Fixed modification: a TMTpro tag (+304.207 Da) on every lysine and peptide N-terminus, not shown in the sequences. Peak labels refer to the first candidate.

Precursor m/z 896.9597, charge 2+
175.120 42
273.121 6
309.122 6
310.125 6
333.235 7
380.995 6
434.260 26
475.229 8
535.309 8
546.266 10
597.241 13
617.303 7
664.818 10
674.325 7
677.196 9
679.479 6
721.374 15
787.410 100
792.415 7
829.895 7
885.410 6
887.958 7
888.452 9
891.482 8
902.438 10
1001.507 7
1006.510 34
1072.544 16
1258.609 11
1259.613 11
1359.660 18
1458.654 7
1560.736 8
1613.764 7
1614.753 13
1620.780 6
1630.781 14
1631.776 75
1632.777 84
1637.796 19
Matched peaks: 175.120: y1, 475.229: y5, 546.266: y6, 617.303: y7, 674.325: y8, 787.410: y9, 902.438: y10, 1001.507: y11, 1072.544: y12, 1258.609: y14, 1359.660: y15, 434.260: b1, 535.309: b2, 721.374: b4, 792.415: b5, 891.482: b6, 1006.510: b7, 273.121: y2-NH3, 885.410: y10-NH3, 887.958: precursor-H2O++, 888.452: precursor-NH3++, 1259.613: y14 isotope
Likeliest peptide: ETGEAVDLGAAGAGDR
Confidence: 99%
Other candidates: nothing close
Modified residues: only the fixed ones
Theoretical neutral mass: 1791.8924 Da
Error: +7.0 ppm
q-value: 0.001
From protein: Glutamate-rich protein 5 (Erich5, Q8K0S2)
Species: Mus musculus
Measured neutral mass: 1791.905 Da
Residues the ladder does not order: G3-E4, G12-D15

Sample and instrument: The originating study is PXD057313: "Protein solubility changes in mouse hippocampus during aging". The sample originates from Mus musculus. Sample conditions: run type: fraction series; material: hippocampus; fraction: 11. Digestion protease: trypsin. Instrument used: Orbitrap Exploris 480. Fragmentation used: HCD.